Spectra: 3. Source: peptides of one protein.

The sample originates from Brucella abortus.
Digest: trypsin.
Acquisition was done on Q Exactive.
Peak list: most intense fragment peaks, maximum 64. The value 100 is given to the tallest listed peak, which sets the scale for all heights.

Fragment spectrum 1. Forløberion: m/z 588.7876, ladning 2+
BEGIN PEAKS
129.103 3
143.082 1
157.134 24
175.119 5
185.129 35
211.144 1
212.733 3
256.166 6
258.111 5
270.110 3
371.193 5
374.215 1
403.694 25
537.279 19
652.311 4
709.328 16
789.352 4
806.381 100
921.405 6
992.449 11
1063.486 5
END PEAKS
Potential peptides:
1) LAADPGDYQAR: 0.99
Fragment annotation:
BEGIN PEAKS
129.103 3 (?)
143.082 1 (internal AA)
157.134 24 (a2)
175.119 5 (y1)
185.129 35 (b2)
211.144 1 (?)
212.733 3 (?)
256.166 6 (b3)
258.111 5 (internal AAD)
270.110 3 (internal DPG)
371.193 5 (b4)
374.215 1 (y3)
403.694 25 (y7^2)
537.279 19 (y4)
652.311 4 (y5)
709.328 16 (y6)
789.352 4 (y7-NH3)
806.381 100 (y7)
921.405 6 (y8)
992.449 11 (y9)
1063.486 5 (y10)
END PEAKS

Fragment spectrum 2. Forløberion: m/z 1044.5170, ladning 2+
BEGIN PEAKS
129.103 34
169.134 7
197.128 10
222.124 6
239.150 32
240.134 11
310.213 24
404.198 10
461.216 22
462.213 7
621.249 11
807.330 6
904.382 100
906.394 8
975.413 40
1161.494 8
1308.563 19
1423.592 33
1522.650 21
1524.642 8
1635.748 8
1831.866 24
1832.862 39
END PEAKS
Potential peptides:
1) KQPVLVDFWAPWC(cam)GPC(cam)K: 0.99
Fragment annotation:
BEGIN PEAKS
129.103 34 (y1-H2O)
169.134 7 (internal PV-CO)
197.128 10 (internal PV)
222.124 6 (?)
239.150 32 (b2-H2O)
240.134 11 (b2-NH3)
310.213 24 (internal PVL)
404.198 10 (y3)
461.216 22 (y4)
462.213 7 (?)
621.249 11 (y5)
807.330 6 (y6)
904.382 100 (y7)
906.394 8 (?)
975.413 40 (y8)
1161.494 8 (y9)
1308.563 19 (y10)
1423.592 33 (y11)
1522.650 21 (y12)
1524.642 8 (?)
1635.748 8 (y13)
1831.866 24 (y15)
1832.862 39 (y15+i)
END PEAKS

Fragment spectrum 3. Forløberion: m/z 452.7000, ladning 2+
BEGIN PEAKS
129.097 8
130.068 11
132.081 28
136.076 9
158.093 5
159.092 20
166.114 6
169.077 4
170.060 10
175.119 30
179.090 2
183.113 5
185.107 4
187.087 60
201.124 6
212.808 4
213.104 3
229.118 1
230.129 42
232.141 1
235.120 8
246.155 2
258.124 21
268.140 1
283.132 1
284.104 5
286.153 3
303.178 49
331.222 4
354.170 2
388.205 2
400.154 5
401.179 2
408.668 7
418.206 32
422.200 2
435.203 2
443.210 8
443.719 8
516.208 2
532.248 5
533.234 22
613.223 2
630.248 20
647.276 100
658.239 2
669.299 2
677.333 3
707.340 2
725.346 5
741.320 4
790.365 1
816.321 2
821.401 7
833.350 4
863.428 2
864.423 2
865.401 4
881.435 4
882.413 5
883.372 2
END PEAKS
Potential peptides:
1) AWNDDGAR: 0.99
Fragment annotation:
BEGIN PEAKS
129.097 8 (?)
130.068 11 (?)
132.081 28 (?)
136.076 9 (?)
158.093 5 (y1-NH3)
159.092 20 (Imm-W)
166.114 6 (?)
169.077 4 (?)
170.060 10 (?)
175.119 30 (y1)
179.090 2 (?)
183.113 5 (?)
185.107 4 (?)
187.087 60 (?)
201.124 6 (?)
212.808 4 (?)
213.104 3 (?)
229.118 1 (?)
230.129 42 (a2)
232.141 1 (?)
235.120 8 (?)
246.155 2 (y2)
258.124 21 (b2)
268.140 1 (?)
283.132 1 (?)
284.104 5 (?)
286.153 3 (y3-NH3)
303.178 49 (y3)
331.222 4 (?)
354.170 2 (?)
388.205 2 (?)
400.154 5 (?)
401.179 2 (y4-NH3)
408.668 7 (y7-NH3^2)
418.206 32 (y4)
422.200 2 (?)
435.203 2 (?)
443.210 8 (?)
443.719 8 (?)
516.208 2 (y5-NH3)
532.248 5 (?)
533.234 22 (y5)
613.223 2 (?)
630.248 20 (y6-NH3)
647.276 100 (y6)
658.239 2 (?)
669.299 2 (?)
677.333 3 (?)
707.340 2 (?)
725.346 5 (?)
741.320 4 (?)
790.365 1 (?)
816.321 2 (y7-NH3)
821.401 7 (?)
833.350 4 (y7)
863.428 2 (?)
864.423 2 (?)
865.401 4 (?)
881.435 4 (?)
882.413 5 (?)
883.372 2 (?)
END PEAKS

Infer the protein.
Thioredoxin (trx-2, Q579B4).

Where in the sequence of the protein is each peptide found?
KQPVLVDFWAPWCGPCK (61-77), LAADPGDYQAR (253-263), AWNDDGAR (292-299).

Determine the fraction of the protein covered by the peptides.
36 of 329 residues (11%).